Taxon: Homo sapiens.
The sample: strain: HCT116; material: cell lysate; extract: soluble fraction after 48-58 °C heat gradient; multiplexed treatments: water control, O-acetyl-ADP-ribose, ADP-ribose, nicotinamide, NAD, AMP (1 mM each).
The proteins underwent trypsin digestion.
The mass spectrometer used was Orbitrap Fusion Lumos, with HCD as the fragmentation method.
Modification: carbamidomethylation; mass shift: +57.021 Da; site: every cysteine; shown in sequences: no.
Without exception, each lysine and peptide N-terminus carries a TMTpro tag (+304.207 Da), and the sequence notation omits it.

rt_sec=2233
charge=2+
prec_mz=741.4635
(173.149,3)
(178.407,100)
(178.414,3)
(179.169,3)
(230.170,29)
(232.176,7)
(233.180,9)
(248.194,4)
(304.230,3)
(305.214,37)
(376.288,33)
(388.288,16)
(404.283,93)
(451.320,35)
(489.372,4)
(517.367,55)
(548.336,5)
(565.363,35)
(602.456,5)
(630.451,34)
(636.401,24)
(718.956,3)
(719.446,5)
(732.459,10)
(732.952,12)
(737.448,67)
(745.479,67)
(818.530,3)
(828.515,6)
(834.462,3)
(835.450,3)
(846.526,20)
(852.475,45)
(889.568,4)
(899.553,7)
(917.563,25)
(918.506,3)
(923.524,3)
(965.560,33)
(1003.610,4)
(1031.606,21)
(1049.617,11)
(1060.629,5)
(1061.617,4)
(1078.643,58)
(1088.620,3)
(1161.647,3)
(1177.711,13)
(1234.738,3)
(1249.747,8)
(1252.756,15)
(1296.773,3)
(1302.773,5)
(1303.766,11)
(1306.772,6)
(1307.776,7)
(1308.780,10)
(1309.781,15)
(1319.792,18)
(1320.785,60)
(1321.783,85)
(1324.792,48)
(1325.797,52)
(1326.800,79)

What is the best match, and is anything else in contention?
{"VLLDTANK": "confident, 99%"}

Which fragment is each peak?
- 404.283: b1
- 745.479: b4
- 737.448: y4
- 1078.643: y7
- 517.367: b2
- 852.475: y5
- 305.214: cleaved tag
- 565.363: y2
- 451.320: y1
- 630.451: b3
- 376.288: a1
- 965.560: y6
- 917.563: b6
- 636.401: y3
- 1031.606: b7
- 846.526: b5
- 732.952: p-NH3(2+)
- 732.459: p-H2O(2+)
- 899.553: b6-H2O
- 828.515: b5-H2O
- 602.456: a3
- 548.336: y2-NH3
- 1060.629: y7-H2O
- 489.372: a2
- 1003.610: a7
- 1061.617: y7-NH3
- 889.568: a6
- 818.530: a5
- 835.450: y5-NH3
- 834.462: y5-H2O

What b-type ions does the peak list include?
b1, b2, b3, b4, b5, b6 and b7.